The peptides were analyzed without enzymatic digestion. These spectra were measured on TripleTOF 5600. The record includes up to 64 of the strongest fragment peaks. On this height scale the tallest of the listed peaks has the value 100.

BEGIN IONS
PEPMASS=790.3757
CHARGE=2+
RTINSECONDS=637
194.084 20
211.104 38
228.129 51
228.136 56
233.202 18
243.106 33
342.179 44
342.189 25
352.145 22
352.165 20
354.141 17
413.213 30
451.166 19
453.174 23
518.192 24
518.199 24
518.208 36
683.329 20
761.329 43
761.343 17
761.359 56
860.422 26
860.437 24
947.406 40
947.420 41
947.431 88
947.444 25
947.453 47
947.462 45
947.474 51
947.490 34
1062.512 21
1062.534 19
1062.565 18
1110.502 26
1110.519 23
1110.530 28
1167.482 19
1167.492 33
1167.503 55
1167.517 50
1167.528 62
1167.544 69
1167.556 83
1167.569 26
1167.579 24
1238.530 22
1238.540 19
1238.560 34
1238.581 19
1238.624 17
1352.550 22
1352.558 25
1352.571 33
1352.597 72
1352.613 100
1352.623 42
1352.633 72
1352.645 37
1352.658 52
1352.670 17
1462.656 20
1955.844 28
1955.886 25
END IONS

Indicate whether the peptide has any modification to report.
No modifications to list.

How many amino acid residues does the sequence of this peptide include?
15 residues.

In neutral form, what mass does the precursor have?
The neutral mass is 1578.737 Da, from (m/z − 1.00728) × 2.

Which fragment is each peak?
518.208,y5
761.343,y7
860.422,y8
947.444,y9
1110.502,y10
1167.528,y11
1238.560,y12
1352.613,y13
228.136,b2
342.179,b3
413.213,b4
1062.534,b10
1462.656,y14-H2O
211.104,b2-NH3
243.106,int NAG

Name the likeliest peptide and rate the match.
VQNAGYSVSRPEGDT (near certain)

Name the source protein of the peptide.
Beta-1,4-galactosyltransferase 5 (B4GALT5, O43286), residues 307 to 321.

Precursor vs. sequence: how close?
A theoretical m/z of 790.3710 puts the error at +6.0 ppm.